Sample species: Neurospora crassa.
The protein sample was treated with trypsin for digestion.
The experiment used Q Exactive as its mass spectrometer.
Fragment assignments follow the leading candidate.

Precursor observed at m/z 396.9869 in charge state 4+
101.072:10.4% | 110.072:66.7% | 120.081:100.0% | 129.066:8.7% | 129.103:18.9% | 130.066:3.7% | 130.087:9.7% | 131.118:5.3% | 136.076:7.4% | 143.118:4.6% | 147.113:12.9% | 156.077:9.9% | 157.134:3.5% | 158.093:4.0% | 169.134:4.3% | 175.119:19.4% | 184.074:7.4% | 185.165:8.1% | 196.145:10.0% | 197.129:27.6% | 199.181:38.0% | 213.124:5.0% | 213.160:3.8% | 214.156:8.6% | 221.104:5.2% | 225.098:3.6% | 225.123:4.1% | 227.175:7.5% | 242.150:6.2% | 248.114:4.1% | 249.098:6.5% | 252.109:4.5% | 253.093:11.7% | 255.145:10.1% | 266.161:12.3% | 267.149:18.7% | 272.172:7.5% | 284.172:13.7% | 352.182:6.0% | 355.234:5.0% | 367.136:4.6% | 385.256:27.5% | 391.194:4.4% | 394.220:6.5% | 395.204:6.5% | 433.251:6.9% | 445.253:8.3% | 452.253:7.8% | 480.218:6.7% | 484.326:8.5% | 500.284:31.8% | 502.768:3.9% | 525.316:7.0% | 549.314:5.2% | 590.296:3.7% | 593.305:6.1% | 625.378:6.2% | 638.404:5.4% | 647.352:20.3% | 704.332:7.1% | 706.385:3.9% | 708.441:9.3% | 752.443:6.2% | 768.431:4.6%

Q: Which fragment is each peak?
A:
110.072,imm. H
199.181,a2
129.103,y1-18
267.149,y2-17
284.172,y2
147.113,y1
266.161,y2-18
101.072,imm. Q
130.087,y1-17
445.253,y7^2
227.175,b2
525.316,y4
480.218,int. LDHN
395.204,y3-17
394.220,y3-18
752.443,y6
638.404,y5
355.234,b3
367.136,int. DHN
502.768,y8^2

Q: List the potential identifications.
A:
1. LIQILDHNLLQHK (high)

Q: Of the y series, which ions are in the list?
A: y1, y2, y4, y5, y6, y7 and y8.

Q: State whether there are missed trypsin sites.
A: No.